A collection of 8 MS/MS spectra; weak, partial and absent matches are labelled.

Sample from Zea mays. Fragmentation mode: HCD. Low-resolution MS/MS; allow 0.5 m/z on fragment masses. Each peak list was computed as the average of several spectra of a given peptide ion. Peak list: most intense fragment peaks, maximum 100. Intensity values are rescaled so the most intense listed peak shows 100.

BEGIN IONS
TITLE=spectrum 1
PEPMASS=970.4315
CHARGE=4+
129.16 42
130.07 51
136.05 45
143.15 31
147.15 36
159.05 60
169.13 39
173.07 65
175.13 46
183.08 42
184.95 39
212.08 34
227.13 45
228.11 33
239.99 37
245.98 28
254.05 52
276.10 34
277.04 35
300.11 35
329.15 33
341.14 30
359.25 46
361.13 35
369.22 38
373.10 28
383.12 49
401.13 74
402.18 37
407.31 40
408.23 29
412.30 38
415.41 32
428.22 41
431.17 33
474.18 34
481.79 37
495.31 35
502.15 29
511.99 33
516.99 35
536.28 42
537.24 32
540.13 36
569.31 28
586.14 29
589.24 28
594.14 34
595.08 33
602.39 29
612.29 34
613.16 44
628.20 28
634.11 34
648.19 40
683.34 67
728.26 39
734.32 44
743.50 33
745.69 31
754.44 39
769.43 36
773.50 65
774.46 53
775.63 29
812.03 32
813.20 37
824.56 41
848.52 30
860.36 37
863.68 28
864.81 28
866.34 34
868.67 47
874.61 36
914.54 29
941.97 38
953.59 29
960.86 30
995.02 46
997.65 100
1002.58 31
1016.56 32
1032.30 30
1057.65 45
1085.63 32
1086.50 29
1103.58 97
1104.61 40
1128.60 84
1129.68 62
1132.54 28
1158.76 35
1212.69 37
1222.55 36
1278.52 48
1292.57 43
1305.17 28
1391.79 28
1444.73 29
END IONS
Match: TGSLASLSEQELIDC(+57.02)DTDENGC(+57.02)QGGLMENAFEFIK, 90%
Formula: C161H252N42O63S3 | Residues the ladder does not order: T1-G2, A5-E11, L12-D14, C15-L26, F33-I34
Fragment assignments: 129.16 y1-H2O, 147.15 y1, 159.05 b2, 245.98 b3, 359.25 b4, 407.31 y3, 536.28 y4, 602.39 a7, 683.34 y5, 754.44 y6, 868.67 y7, 997.65 y8, 1103.58 b11, 1104.61 b11 13C, 1128.60 y9, 1129.68 y9 13C, 1444.73 b14

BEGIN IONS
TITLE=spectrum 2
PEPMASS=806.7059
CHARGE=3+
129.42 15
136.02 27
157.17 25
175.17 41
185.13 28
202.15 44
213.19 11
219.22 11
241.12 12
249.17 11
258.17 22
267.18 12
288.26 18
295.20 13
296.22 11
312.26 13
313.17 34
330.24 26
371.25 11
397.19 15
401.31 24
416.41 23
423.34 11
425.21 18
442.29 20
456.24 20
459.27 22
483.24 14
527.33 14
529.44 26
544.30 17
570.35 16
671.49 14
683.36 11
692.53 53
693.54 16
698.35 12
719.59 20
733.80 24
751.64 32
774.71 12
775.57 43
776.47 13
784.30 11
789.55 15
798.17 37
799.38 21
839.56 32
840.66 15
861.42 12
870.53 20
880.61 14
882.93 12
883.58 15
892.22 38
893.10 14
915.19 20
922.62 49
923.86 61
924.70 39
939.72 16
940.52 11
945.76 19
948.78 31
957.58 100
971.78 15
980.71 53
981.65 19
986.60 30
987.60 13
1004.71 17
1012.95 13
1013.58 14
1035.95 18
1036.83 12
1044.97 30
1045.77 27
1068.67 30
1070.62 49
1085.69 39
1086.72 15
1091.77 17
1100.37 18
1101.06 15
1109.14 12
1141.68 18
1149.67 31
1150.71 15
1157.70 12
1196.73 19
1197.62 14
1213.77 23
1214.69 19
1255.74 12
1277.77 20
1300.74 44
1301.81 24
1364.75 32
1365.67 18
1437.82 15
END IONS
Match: SNQELSEEHSQYFM(+15.99)YQILR, 99%
Formula: C105H156N28O36S | Residues the ladder does not order: S1-N2
Fragment assignments: 136.02 immonium Y, 157.17 y1-H2O, 175.17 y1, 185.13 b2-NH3, 202.15 b2, 288.26 y2, 312.26 b3-H2O, 313.17 b3-NH3, 330.24 b3, 401.31 y3, 442.29 b4-NH3, 459.27 b4, 529.44 y4, 692.53 y5, 693.54 y5 13C, 751.64 y11²⁺, 839.56 y6, 840.66 y6 13C, 880.61 y13²⁺, 923.86 y14²⁺, 945.76 b15²⁺, 980.71 y15²⁺, 986.60 y7, 987.60 y7 13C, 1044.97 y16²⁺, 1109.14 y17²⁺, 1141.68 b10, 1149.67 y8, 1150.71 y8 13C, 1277.77 y9, 1364.75 y10, 1365.67 y10 13C

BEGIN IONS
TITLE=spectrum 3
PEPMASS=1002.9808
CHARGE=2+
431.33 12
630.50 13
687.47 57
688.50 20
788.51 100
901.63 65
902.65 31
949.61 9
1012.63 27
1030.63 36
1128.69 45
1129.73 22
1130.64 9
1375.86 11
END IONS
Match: VAAEDDEM(+15.99)VQITGGLDVAR, 90%
Formula: C82H137N23O33S | Residues the ladder does not order: V1-M8, V9-Q10, G14-R19
Fragment assignments: 630.50 y6, 687.47 y7, 688.50 y7 13C, 788.51 y8, 901.63 y9, 902.65 y9 13C, 1012.63 y10-NH3, 1128.69 y11, 1129.73 y11 13C, 1375.86 b13

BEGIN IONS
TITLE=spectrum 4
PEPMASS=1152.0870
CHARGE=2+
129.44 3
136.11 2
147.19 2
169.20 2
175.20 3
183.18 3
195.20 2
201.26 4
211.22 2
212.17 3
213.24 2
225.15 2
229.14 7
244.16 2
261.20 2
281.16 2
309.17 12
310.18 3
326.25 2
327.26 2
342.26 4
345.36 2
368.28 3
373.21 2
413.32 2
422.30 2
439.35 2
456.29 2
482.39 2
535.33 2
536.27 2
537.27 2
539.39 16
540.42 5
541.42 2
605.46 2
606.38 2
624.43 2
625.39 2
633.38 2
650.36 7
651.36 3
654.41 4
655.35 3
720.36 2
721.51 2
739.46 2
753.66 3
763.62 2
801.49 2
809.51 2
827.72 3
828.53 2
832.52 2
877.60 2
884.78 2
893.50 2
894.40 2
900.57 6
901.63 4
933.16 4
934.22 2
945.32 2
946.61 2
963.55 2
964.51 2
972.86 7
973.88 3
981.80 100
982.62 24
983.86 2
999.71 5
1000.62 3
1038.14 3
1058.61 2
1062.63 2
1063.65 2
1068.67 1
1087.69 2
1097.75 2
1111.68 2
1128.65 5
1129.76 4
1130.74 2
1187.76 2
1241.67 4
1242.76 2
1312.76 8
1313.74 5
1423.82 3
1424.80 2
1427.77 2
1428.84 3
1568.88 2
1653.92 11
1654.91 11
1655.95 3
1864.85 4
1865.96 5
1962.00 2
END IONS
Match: VELPPNPEDALEVFVDGHAVR, 99%
Formula: C103H159N27O33 | Residues the ladder does not order: V1-E2, P5-N6, P7-E8, H18-V20
Fragment assignments: 175.20 y1, 201.26 a2, 211.22 b2-H2O, 212.17 b2-NH3, 229.14 b2, 342.26 b3, 482.39 y4, 539.39 y5, 540.42 y5 13C, 650.36 b6, 651.36 b6 13C, 654.41 y6, 753.66 y7, 827.72 y15²⁺, 900.57 y8, 901.63 y8 13C, 933.16 y17²⁺, 981.80 y18²⁺, 999.71 y9, 1000.62 y9 13C, 1038.14 y19²⁺, 1062.63 b10, 1063.65 b10 13C, 1128.65 y10, 1129.76 y10 13C, 1241.67 y11, 1242.76 y11 13C, 1312.76 y12, 1313.74 y12 13C, 1427.77 y13, 1653.92 y15, 1654.91 y15 13C, 1864.85 y17, 1865.96 y17 13C

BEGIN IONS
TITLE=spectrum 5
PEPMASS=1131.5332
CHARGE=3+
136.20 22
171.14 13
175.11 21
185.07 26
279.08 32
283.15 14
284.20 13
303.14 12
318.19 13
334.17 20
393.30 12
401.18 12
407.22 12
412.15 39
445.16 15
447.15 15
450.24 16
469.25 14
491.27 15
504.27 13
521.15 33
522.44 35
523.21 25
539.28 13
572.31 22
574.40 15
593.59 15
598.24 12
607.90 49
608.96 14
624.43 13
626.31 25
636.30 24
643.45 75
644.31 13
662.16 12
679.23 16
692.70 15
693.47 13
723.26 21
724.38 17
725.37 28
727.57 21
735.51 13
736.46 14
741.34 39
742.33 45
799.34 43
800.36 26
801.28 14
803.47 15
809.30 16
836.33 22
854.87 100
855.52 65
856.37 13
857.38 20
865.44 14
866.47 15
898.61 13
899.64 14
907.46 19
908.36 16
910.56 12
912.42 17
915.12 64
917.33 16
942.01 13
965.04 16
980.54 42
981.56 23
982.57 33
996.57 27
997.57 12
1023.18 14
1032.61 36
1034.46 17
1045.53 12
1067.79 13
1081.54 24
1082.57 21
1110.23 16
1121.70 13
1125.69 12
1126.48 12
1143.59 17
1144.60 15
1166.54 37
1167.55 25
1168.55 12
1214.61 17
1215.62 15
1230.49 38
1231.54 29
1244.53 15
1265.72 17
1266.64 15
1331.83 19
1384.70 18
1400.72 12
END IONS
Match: VIEDHEIAHVAAVSAGN(+0.98)DYAVGNM(+15.99)IYDAFQR, 75%; alternatively VIEDHEIAHVAAVSAGNDYAVGN(+0.98)M(+15.99)IYDAFQR, 20%
Fragment assignments (first sequence): 136.20 immonium Y, 175.11 y1, 185.07 a2, 303.14 y2, 450.24 y3, 521.15 y4, 572.31 b10²⁺ or b17³⁺, 607.90 b11²⁺, 636.30 y5, 643.45 b12²⁺, 723.26 b6, 736.46 b14²⁺, 799.34 y6, 836.33 b7, 907.46 b8, 912.42 y7, 915.12 b18²⁺, 1032.61 b20²⁺, 1143.59 b10, 1214.61 b11, 1215.62 b11 13C, 1230.49 y10, 1231.54 y10 13C, 1384.70 b13, 1400.72 y12

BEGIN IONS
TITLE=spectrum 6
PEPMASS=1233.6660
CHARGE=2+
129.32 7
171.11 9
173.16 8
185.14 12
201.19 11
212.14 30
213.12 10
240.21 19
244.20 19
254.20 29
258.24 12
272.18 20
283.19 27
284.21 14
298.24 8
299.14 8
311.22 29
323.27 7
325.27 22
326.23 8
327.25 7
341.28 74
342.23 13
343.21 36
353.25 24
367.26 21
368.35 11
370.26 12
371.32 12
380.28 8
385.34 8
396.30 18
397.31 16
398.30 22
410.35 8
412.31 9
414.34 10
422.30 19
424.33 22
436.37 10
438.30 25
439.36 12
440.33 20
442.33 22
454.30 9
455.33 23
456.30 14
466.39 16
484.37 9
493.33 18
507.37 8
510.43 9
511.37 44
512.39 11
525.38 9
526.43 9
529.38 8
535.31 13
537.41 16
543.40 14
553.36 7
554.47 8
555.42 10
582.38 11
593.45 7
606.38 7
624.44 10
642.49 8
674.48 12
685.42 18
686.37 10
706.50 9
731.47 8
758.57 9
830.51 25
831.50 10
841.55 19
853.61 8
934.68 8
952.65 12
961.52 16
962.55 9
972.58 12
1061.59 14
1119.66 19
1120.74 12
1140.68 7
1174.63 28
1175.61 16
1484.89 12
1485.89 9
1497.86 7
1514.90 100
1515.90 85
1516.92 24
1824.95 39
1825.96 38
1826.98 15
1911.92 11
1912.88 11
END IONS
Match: VASIALSPNVPGQIFMGVMVNPPK, 99%
Formula: C112H184N28O30S2 | Residues the ladder does not order: V1-A2, P8-N9, P11-I14, G17-V18, P23-K24
Fragment assignments: 129.32 y1-H2O, 171.11 b2, 240.21 b3-H2O, 244.20 y2, 258.24 b3, 323.27 y3-H2O, 341.28 y3, 343.21 a4, 353.25 b4-H2O, 371.32 b4, 414.34 a5, 424.33 b5-H2O, 438.30 y4-NH3, 442.33 b5, 455.33 y4, 537.41 b6-H2O, 554.47 y5, 555.42 b6, 624.44 b7-H2O, 642.49 b7, 685.42 y6, 686.37 y6 13C, 841.55 y8, 853.61 b9, 934.68 b10-H2O, 952.65 b10, 972.58 y9, 1119.66 y10, 1120.74 y10 13C, 1497.86 y14-NH3, 1514.90 y14, 1515.90 y14 13C, 1824.95 y17, 1825.96 y17 13C, 1911.92 y18, 1912.88 y18 13C

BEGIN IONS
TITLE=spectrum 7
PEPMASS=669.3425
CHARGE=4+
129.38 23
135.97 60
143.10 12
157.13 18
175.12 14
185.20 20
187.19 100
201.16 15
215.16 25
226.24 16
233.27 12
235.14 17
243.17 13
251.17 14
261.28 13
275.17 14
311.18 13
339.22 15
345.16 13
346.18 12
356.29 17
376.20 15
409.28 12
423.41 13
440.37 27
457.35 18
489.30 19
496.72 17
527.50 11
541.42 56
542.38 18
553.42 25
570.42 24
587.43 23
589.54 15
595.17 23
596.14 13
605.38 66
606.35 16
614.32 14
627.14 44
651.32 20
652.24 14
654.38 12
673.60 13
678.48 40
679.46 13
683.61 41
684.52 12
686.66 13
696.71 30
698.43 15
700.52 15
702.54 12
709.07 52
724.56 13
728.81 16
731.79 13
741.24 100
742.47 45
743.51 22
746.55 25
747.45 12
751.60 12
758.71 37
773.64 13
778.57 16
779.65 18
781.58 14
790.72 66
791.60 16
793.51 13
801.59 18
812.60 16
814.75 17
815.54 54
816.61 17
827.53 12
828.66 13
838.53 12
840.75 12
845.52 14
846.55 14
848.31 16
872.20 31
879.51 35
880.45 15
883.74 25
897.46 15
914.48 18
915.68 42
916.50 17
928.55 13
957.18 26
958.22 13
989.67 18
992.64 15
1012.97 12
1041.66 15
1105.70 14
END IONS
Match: TLQNLQM(+15.99)SYVDLFLIHHPVSM(+15.99)R, 99%
Formula: C119H188N32O34S2 | Residues the ladder does not order: T1-L2, Q3-N4, P18-V19, S20-M21
Fragment assignments: 135.97 immonium Y, 157.13 y1-H2O, 175.12 y1, 187.19 a2, 215.16 b2, 409.28 y3, 457.35 b4, 570.42 b5, 605.38 y5, 606.35 y5 13C, 627.14 y10²⁺, 683.61 y11²⁺, 698.43 b6, 741.24 y12²⁺, 742.47 y6, 743.51 y6 13C, 790.72 y13²⁺, 845.52 b7, 872.20 y14²⁺, 879.51 y7, 880.45 y7 13C, 914.48 b8-H2O, 915.68 y15²⁺, 992.64 y8, 1105.70 y9

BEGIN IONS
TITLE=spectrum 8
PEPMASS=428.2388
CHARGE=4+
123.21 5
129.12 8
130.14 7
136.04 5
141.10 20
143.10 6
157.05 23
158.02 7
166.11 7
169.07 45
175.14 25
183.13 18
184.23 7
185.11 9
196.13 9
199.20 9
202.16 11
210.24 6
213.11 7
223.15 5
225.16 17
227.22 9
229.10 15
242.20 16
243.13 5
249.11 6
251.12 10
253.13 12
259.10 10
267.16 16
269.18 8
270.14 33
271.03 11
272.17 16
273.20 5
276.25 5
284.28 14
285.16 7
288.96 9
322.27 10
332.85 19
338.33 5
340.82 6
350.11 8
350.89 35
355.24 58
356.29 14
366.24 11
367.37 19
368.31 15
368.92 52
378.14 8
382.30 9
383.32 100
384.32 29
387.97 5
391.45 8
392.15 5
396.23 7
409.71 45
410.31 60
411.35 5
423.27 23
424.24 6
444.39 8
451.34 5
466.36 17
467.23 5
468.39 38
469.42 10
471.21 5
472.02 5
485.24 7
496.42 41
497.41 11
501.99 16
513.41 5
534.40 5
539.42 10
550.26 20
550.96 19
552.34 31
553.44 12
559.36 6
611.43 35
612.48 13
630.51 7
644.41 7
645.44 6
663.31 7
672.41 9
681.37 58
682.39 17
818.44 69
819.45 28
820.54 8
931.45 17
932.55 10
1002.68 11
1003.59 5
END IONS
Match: RLLLDPAIHEEFTR, 99%
Formula: C77H124N22O22 | Residues the ladder does not order: R1-L2
Fragment assignments: 129.12 a1, 175.14 y1, 242.20 a2, 270.14 b2, 276.25 y2, 383.32 b3, 384.32 b3 13C, 409.71 y6²⁺, 423.27 y3, 424.24 y3 13C, 466.36 y7²⁺, 468.39 a4, 496.42 b4, 497.41 b4 13C, 501.99 y8²⁺, 534.40 y4-H2O, 550.26 y9²⁺, 552.34 y4, 553.44 y4 13C, 611.43 b5, 612.48 b5 13C, 644.41 b11²⁺, 663.31 y5-H2O, 681.37 y5, 682.39 y5 13C, 818.44 y6, 819.45 y6 13C, 931.45 y7, 932.55 y7 13C, 1002.68 y8, 1003.59 y8 13C